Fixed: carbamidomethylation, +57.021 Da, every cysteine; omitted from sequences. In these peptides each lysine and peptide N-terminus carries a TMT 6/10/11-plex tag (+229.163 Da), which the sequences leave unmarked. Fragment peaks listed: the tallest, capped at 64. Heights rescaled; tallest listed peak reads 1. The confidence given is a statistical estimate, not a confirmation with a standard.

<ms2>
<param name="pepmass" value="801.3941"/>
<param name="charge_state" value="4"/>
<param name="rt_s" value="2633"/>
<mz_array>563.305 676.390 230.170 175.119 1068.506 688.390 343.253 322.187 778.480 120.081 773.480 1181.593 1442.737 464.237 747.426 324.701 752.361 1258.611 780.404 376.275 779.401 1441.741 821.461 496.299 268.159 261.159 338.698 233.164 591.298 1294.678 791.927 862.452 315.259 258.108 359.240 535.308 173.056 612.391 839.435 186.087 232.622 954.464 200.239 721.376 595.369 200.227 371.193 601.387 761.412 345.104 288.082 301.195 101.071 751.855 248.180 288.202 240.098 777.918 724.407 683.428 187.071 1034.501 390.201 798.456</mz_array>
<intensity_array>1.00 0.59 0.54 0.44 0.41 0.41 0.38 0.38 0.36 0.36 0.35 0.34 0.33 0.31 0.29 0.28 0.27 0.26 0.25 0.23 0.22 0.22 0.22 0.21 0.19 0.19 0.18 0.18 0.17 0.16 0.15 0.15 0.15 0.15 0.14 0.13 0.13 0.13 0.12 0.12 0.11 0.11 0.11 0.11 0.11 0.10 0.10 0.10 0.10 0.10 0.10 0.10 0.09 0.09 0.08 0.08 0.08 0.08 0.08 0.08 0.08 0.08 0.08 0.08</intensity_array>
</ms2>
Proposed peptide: SM[+15.9949]VIADGDGDGQQEIFIINDDEVHALR, probability 0.99
Molecular formula: C133[13C]4H217N36[15N]O49S
Matched intensity: 65%
Cleavages seen: 19 of 26
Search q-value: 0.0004
Precursor neutral mass: 3201.547 Da
Order not shown by the fragments: S1-M2, G7-D8, G9-E14
Annotated peaks:
ion	m/z
b3	563.305
b4	676.390
cleaved tag	230.170
y1	175.119
y9	1068.506
internal HAL	322.187
immonium F	120.081
y10	1181.593
y12 M+1	1442.737
b2	464.237
b5	747.426
y12	1441.741
y4	496.299
internal IF	261.159
internal IF-CO	233.164
y10++	591.298
y11	1294.678
b6	862.452
internal QE	258.108
y3	359.240
a3	535.308
internal DG	173.056
b4-CH4SO	612.391
y7	839.435
internal GQ	186.087
y8	954.464
y12++	721.376
y5	595.369
internal QEI	371.193
internal NDD	345.104
internal DGD	288.082
immonium Q	101.071
y2	288.202
internal QE-H2O	240.098
y13++	777.918
y6	724.407
b5-CH4SO	683.428
internal AD	187.071
b8	1034.501
internal EIF	390.201
b6-CH4SO	798.456

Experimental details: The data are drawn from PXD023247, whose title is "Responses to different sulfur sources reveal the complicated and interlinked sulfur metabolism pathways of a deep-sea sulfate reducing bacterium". Sample origin: Oceanidesulfovibrio marinus. The sample: run type: fraction series; strain: CS1; material: cells. The sample was digested using trypsin. The spectra come from Q Exactive Plus, and fragmentation was by HCD.